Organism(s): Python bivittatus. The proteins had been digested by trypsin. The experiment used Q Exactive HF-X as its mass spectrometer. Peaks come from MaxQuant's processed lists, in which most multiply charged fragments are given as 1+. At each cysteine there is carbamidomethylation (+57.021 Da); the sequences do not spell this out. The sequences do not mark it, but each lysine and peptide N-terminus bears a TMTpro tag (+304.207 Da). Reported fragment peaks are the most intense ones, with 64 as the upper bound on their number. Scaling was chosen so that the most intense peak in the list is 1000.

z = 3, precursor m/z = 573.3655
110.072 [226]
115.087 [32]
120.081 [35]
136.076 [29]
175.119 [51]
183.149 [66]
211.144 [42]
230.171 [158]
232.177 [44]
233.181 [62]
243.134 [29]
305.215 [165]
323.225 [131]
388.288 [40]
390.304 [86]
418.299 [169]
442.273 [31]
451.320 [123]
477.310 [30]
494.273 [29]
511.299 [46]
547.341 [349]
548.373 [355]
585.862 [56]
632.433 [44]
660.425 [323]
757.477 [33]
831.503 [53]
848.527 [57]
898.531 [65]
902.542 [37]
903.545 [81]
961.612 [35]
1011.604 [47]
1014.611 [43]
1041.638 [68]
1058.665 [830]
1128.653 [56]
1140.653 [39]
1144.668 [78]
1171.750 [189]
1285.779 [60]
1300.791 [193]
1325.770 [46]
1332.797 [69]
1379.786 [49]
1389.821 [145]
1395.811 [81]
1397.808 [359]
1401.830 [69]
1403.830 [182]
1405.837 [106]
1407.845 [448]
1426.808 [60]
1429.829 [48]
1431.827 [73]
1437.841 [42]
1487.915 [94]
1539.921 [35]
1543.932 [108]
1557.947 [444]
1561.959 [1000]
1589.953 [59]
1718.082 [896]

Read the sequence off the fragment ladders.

The precursor sits at m/z 573.3655 with charge 3+, so the neutral mass is 1717.075 Da.

Series: y; read from: C-terminus; start: water plus a proton (19.018):
y1 451.320: +432.302 = K(+304.21)
y2 548.373: +97.053 = P
y? 848.527: +300.154 = a stretch of undetermined residues
y? 961.612: +113.085 = L/I
y? 1058.665: +97.053 = P
y? 1171.750: +113.085 = L/I
y? 1300.791: +129.041 = E
From the last y ion up to MH+: 417.29 = L/I with the terminal +304.21

Take a proton (1.007) as the start and read the b series from the N-terminus:
b1 418.299: +417.292 = L/I with the terminal +304.21
b2 547.341: +129.042 = E
b3 660.425: +113.084 = L/I
b4 757.477: +97.052 = P
b? 1014.611: +257.134 = a gap (could be A + W, or R + T, in either order)
Going from the last b ion to the whole peptide (MH+ minus water): 685.46 = a stretch of undetermined residues

Across the two ladders, b 1014.611 to the complement of y 848.527: 144.05 = a gap (could be G + S, in either order)
Across the two ladders, b 1014.611 to the complement of y 548.373: 156.11 = R

The steps fix LELPL{144.05}RPK, where a mass stands for residues that they leave open. Each L may be isoleucine.

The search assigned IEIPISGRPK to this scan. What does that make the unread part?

144.05: SG, 144.053 by calculation
Calculated mass 1717.075 Da; observed 1717.075 Da.

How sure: near certain, 99%
Assignments:
305.215 whole tag
390.304 a1
418.299 b1
451.320 y1
511.299 int. PISGR
547.341 b2
548.373 y2
585.862 b8^2
632.433 a3
660.425 b3
757.477 b4
831.503 y5-NH3
848.527 y5
961.612 y6
1014.611 b7
1041.638 y7-NH3
1058.665 y7
1171.750 y8
1300.791 y9
1718.082 precursor